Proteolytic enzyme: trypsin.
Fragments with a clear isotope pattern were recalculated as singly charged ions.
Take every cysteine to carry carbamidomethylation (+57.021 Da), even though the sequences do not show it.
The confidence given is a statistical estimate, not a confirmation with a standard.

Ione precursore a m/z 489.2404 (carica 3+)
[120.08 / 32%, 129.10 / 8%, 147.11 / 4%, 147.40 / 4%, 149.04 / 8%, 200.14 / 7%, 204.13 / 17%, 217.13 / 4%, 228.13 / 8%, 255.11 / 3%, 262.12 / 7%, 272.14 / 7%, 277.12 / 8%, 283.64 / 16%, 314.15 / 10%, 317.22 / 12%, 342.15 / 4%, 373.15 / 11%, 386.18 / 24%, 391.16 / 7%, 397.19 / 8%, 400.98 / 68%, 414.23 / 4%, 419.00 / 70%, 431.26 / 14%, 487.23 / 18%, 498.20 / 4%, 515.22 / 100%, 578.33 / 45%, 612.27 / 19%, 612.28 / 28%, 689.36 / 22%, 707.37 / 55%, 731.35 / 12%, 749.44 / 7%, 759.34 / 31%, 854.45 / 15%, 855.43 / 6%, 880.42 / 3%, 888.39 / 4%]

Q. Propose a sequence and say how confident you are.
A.
1) DRNEPFEFNLGK, probability 0.99

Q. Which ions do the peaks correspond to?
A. immonium F 120.08 | y1-H2O+ 129.10 | y1+ 147.11 | internal NL-CO 200.14 | y2+ 204.13 | internal NL 228.13 | b2-NH3+ 255.11 | internal FN 262.12 | b2+ 272.14 | internal FE 277.12 | y3+ 317.22 | internal EFN-H2O 373.15 | b3+ 386.18 | internal EFN 391.16 | y4-NH3+ 414.23 | y4+ 431.26 | a4+ 487.23 | b4-NH3+ 498.20 | b4+ 515.22 | y5+ 578.33 | b5+ 612.27 | y6-H2O+ 689.36 | y6+ 707.37 | a6+ 731.35 | b6+ 759.34 | y7+ 854.45 | b7+ 888.39

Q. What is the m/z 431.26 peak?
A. m/z 431.26 represents y4+, namely the last 4 residues (NLGK), charge 1+.

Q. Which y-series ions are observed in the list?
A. y1, y2, y3, y4, y5, y6 and y7.

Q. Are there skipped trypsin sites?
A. missed=1; after R2.

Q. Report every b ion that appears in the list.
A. b2, b3, b4, b5, b6 and b7.